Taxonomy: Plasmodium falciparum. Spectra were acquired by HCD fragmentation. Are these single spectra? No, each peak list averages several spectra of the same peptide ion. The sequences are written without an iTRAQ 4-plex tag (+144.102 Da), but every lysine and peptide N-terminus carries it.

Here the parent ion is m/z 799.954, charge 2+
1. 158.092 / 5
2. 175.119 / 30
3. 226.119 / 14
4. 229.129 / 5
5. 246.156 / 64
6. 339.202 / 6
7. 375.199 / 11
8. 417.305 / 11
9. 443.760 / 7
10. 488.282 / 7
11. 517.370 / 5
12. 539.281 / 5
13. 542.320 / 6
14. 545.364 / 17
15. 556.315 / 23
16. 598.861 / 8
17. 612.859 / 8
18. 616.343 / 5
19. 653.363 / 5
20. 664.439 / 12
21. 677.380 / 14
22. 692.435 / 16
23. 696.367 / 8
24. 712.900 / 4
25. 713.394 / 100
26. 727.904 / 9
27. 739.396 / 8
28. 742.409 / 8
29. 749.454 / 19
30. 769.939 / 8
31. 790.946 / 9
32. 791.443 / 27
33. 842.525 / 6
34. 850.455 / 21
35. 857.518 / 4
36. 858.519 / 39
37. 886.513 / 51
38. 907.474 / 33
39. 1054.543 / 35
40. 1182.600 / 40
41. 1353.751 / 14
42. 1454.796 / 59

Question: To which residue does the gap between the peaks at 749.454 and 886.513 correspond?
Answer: Between the peaks lies a gap of 137.059, matching histidine (H), for which the residue mass is 137.059.

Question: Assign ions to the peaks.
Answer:
175.12	y1
246.16	y2
375.20	y3
488.28	y4
616.34	y5
713.39	y6
850.46	y7
907.47	y8
1054.54	y9
1182.60	y10
417.31	b1
545.36	b2
692.44	b3
749.45	b4
886.51	b5
443.76	b5²⁺
556.32	b7²⁺
612.86	b8²⁺
1353.75	b9
677.38	b9²⁺
712.90	b10²⁺
158.09	y1-NH3
229.13	y2-NH3
696.37	y6-NH3
517.37	a2
664.44	a3
858.52	a5
790.95	prec-H2O²⁺
791.44	prec-NH3²⁺
226.12	int. PQ
339.20	int. PQI
539.28	int. PQIEA

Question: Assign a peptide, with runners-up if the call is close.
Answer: KQFGHPQIEAR, probability 99%